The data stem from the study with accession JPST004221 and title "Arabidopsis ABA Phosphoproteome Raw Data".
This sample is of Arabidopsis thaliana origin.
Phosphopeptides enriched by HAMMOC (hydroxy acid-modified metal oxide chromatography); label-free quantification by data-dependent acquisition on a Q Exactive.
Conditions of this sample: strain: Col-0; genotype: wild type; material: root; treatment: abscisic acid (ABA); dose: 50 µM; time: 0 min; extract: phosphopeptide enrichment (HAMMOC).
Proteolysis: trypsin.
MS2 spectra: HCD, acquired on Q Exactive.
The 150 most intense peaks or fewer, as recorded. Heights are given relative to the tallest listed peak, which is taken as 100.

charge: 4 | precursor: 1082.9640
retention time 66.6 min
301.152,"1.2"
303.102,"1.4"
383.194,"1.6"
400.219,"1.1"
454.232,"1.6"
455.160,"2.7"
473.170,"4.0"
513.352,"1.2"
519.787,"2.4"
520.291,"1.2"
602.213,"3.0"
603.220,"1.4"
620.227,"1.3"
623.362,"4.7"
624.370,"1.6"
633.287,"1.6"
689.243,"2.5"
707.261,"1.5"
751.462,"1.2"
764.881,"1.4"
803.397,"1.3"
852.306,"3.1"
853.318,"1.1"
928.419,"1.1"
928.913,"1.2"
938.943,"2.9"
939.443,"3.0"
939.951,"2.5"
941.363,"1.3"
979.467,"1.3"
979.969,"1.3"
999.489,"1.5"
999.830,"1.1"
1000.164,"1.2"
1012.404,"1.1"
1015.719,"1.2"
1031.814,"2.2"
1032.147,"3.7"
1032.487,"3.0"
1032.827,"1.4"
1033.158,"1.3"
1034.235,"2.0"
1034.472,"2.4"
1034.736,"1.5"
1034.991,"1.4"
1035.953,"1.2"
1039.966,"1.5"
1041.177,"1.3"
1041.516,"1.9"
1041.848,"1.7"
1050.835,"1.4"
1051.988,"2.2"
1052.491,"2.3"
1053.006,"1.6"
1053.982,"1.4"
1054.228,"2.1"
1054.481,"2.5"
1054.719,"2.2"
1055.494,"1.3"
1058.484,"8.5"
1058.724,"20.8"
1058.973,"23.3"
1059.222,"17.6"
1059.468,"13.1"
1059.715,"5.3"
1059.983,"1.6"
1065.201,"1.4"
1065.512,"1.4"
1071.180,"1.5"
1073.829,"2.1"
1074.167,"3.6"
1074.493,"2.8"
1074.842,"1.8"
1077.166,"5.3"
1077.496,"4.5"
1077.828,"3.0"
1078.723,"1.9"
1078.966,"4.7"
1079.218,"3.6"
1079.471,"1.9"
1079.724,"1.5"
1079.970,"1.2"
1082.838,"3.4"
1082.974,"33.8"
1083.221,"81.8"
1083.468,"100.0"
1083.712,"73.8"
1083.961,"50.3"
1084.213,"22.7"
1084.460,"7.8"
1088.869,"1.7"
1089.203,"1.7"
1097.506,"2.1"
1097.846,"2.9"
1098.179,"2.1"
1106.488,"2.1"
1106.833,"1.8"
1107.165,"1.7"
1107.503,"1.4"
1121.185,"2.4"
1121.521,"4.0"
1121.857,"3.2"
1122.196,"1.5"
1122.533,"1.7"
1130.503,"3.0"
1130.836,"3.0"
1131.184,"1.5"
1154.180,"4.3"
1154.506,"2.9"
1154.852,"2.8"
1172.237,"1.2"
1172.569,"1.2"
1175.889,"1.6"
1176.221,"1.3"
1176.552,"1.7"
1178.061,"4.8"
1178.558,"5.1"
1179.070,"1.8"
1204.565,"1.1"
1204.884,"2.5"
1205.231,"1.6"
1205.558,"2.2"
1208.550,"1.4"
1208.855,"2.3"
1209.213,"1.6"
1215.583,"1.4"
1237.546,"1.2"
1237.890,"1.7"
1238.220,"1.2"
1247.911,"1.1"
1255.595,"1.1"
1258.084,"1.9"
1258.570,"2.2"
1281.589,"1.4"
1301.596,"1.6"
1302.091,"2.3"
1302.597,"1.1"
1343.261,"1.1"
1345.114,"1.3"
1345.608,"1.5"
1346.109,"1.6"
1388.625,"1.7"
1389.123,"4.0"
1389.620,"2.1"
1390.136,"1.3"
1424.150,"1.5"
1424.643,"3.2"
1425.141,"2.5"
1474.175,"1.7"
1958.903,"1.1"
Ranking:
1. [+42.0106]-MESTESYAAGS[+79.9663]PEELAKRS[+79.9663]PEPHDSSEADSAEKPTHIR, very likely, 90%
Modifications: acetylation on the N-terminus, phosphorylation on S11 and phosphorylation on S19
Formula: C173H272N50O74P2S
Error: +0.3 ppm
Backbone bonds with an ion: 11 of 37
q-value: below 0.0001
Neutral mass: 4327.827 Da
Marked peaks: 303.102 b2, 473.170 b4-18, 519.787 y9^2, 520.291 y9^2 iso1, 602.213 b5-18, 603.220 b5-18 iso1, 620.227 b5, 623.362 y5, 624.370 y5 iso1, 689.243 b6-18, 707.261 b6, 751.462 y6, 852.306 b7-18, 938.943 y17^2, 939.443 y17^2 iso1, 939.951 y17^2 iso2, 941.363 b8, 1012.404 b9, 1031.814 y27^3, 1032.147 y27^3 iso1, 1032.487 y27^3 iso2, 1032.827 y27^3 iso3, 1051.988 y19^2, 1052.491 y19^2 iso1, 1058.484 p-98^4, 1078.723 p-17^4, 1078.966 p-17^4 iso1, 1079.218 p-17^4 iso2, 1079.471 p-17^4 iso3, 1106.488 y29^3